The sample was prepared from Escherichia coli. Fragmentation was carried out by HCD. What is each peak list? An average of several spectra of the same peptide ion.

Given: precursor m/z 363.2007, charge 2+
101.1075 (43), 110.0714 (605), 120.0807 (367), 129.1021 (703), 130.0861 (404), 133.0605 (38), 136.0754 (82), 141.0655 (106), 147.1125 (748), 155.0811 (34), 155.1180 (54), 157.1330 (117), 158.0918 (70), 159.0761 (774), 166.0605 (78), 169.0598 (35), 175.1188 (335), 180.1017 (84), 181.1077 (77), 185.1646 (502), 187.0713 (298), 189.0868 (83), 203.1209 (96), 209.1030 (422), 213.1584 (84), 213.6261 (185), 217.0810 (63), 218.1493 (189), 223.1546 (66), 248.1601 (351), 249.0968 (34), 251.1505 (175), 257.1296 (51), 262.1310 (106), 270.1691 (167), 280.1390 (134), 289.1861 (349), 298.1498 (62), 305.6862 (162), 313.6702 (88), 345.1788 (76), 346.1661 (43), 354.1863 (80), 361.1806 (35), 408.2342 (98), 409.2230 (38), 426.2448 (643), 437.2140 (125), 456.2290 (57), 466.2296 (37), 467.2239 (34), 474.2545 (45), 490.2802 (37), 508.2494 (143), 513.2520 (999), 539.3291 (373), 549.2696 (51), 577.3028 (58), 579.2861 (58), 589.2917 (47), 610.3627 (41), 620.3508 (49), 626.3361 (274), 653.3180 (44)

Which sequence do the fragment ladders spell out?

The precursor, m/z 363.2007 with charge state 2+, has neutral mass 724.387 Da.

y series from the C-terminal end, starting value H2O + H+ (19.018):
y1 147.1125: +128.0947 = K
y2 218.1493: +71.0368 = A
y3 289.1861: +71.0368 = A
y4 426.2448: +137.0587 = H
y5 539.3291: +113.0843 = L/I
y6 610.3627: +71.0336 = A
From the final y ion to the whole peptide (MH+): 115.03 = D

b fragments, read from the N-terminus, starting with one proton (1.007):
b ion 187.0713: +186.0640 = tentatively W, or A + D, or E + G, order unknown
b ion 437.2140: +250.1427 = tentatively H + L/I, order unknown
b ion 508.2494: +71.0354 = A
b ion 579.2861: +71.0367 = A
What remains between the final b ion and the whole peptide (MH+, less water)? 128.10 = K

Answer: the peptide is DAIHAAK, with calculated mass 724.387 Da. The steps do not tell L from I, so the letters chosen there are not shown by the ladders.

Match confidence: almost certain, 99%
Peak assignments:
159.0761 a2
147.1125 y1
129.1021 y1-H2O
426.2448 y4
110.0714 Imm-H
209.1030 int(HA)
130.0861 y1-NH3
539.3291 y5
289.1861 y3
187.0713 b2
218.1493 y2
213.6261 y4 2+
251.1505 int(IH)
270.1691 y5 2+
305.6862 y6 2+
508.2494 b5
280.1390 int(HAA)
437.2140 b4
408.2342 y4-H2O
181.1077 int(HA-CO)
223.1546 int(IH-CO)
579.2861 b6
101.1075 Imm-K
610.3627 y6
409.2230 y4-NH3
169.0598 b2-H2O